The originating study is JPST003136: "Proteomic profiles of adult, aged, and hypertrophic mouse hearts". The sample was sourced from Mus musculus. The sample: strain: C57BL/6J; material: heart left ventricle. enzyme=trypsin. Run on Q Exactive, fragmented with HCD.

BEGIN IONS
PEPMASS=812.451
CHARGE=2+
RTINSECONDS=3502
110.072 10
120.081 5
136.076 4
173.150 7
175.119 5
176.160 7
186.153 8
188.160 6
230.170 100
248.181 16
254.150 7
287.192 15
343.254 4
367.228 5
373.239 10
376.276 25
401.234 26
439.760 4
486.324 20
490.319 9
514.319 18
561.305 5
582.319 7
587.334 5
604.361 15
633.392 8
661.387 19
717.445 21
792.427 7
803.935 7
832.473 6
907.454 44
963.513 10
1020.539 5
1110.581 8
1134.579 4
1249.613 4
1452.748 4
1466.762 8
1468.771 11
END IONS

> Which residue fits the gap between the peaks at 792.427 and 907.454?
The match is aspartate (D): gap 115.027, residue mass 115.027.

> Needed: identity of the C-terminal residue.
K, that is, lysine.

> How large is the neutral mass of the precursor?
It comes to 1622.887 Da, via (m/z − 1.00728) × 2.

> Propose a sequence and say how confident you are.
{"[+229.1629]-GNLFMDINNK[+229.1629]": 0.99}

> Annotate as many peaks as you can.
immonium F = 120.081; cleaved tag = 230.170; b1 = 287.192; a2 = 373.239; y1 = 376.276; b2 = 401.234; a3 = 486.324; y2 = 490.319; b3 = 514.319; y3-NH3 = 587.334; y3 = 604.361; a4 = 633.392; b4 = 661.387; y4 = 717.445; b5 = 792.427; precursor-NH3 2+ = 803.935; y5 = 832.473; b6 = 907.454; y6 = 963.513; b7 = 1020.539; y7 = 1110.581; b8 = 1134.579

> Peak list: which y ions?
y1, y2, y3, y4, y5, y6 and y7.

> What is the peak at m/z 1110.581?
The peak at m/z 1110.581 comes from y7, that is, the last 7 residues (FMDINNK), charge 1+.